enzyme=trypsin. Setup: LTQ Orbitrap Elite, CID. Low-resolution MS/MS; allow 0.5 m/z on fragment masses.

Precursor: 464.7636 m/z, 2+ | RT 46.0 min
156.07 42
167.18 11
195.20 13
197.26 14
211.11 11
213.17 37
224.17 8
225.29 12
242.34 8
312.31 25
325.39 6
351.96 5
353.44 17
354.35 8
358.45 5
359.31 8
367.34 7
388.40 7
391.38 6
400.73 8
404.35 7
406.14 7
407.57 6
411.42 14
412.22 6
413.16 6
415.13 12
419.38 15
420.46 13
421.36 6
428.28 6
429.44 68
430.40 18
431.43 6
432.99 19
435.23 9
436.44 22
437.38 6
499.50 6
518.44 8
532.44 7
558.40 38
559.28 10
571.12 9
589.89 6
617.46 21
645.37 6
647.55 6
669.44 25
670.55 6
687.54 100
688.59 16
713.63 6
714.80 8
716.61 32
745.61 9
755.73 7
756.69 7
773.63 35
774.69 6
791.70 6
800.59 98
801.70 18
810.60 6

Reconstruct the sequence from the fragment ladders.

The precursor has m/z 464.7636 and charge 2+, which gives a neutral mass of 927.513 Da.

y ladder as read from the C-terminus, with water plus a proton (19.018) as the base:
y1 156.07: +137.05 = H
y2 213.17: +57.10 = G
y3 312.31: +99.14 = V
y4 411.42: +99.11 = V
y5 558.40: +146.98 = F
y6 687.54: +129.14 = E
y7 800.59: +113.05 = L/I
Subtracting the last y ion from MH+: 127.93 = K/Q

For the b series, read from the N-terminus and start from a proton (1.007):
b2 242.34: +241.33 = tentatively K/Q + L/I, order unknown
b4 518.44: +276.10 = tentatively E + F, or E + M(+15.99), or L/I + Y, order unknown
b5 617.46: +99.02 = V
b6 716.61: +99.15 = V
b7 773.63: +57.02 = G
MH+ less water exceeds the last b ion by 136.88, corresponding to H

The matched sequence, KLEFVVGH, has a theoretical mass of 927.518 Da. Note that the steps do not separate L from I or K from Q.

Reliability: confident, 99%
Explained peaks:
156.07	y1
195.20	y2-H2O
213.17	y2
225.29	b2-NH3
242.34	b2
312.31	y3
353.44	b3-H2O
411.42	y4
518.44	b4
558.40	y5
559.28	y5 13C
617.46	b5
669.44	y6-H2O
670.55	y6-H2O 13C
687.54	y6
688.59	y6 13C
716.61	b6
745.61	a7
773.63	b7
774.69	b7 13C
800.59	y7
801.70	y7 13C